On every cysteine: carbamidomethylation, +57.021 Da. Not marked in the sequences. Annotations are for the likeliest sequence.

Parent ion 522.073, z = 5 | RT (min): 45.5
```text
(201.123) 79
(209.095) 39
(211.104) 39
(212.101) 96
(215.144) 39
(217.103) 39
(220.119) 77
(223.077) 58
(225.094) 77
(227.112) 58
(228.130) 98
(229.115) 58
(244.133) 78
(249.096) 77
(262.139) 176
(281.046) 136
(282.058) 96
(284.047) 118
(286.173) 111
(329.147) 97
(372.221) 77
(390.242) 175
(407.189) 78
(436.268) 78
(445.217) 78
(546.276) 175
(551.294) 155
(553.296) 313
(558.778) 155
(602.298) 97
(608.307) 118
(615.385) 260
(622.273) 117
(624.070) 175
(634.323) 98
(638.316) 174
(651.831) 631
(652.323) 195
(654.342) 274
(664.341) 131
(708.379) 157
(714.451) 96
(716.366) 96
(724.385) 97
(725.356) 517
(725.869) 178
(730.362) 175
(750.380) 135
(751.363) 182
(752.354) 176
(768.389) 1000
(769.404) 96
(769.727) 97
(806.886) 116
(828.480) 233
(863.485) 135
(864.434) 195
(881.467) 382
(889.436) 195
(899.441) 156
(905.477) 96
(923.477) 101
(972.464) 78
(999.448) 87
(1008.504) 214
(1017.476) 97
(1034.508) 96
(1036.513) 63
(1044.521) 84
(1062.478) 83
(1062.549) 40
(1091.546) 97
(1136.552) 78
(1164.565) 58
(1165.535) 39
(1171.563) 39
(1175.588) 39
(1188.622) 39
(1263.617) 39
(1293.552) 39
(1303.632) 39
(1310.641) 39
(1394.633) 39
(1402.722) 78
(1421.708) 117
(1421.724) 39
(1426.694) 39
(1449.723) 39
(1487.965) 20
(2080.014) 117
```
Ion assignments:
m/z 262.139: y2 +DK
m/z 390.242: y3 +K
m/z 553.296: y4 +Y
m/z 654.342: y5 +T
m/z 768.389: y6 +N
m/z 881.467: y7 +L
m/z 1044.521: y8 +Y
m/z 1402.722: y11 +PNF
m/z 2080.014: y17
m/z 769.727: y19+++ +VQ
m/z 201.123: b2 +IS
m/z 708.379: b13++
m/z 244.133: y2-H2O
m/z 372.221: y3-H2O
m/z 750.380: y6-H2O
m/z 751.363: y6-NH3
m/z 864.434: y7-NH3
m/z 286.173: int(SVV)
m/z 407.189: int(YKD)
Rank 1: ISVVQHSERPAPNFYLNTYKDK - 99%
Mods: none; Molecular formula: C118H180N32O35; Share of listed intensity explained: 32%; Cleavages seen: 12 of 21

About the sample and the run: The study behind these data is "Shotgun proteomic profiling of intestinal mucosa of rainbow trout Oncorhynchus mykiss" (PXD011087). Source species: Oncorhynchus mykiss. Rainbow trout were bath-exposed to Yersinia ruckeri biotype 1 (CSF007-82) or biotype 2 (A7959-11), or mock-exposed to sterile broth, and the posterior intestinal mucosa was sampled to profile proteome changes. Pools of three fish form three biological replicates per group; these runs are the information-dependent acquisition runs at 3 days post exposure. Sample conditions: material: posterior intestinal mucosa; treatment: mock exposure (sterile tryptic soya broth); time: 3 days post exposure; extract: FASP tryptic digest. The sample was digested using trypsin. Source instrument: TripleTOF 5600.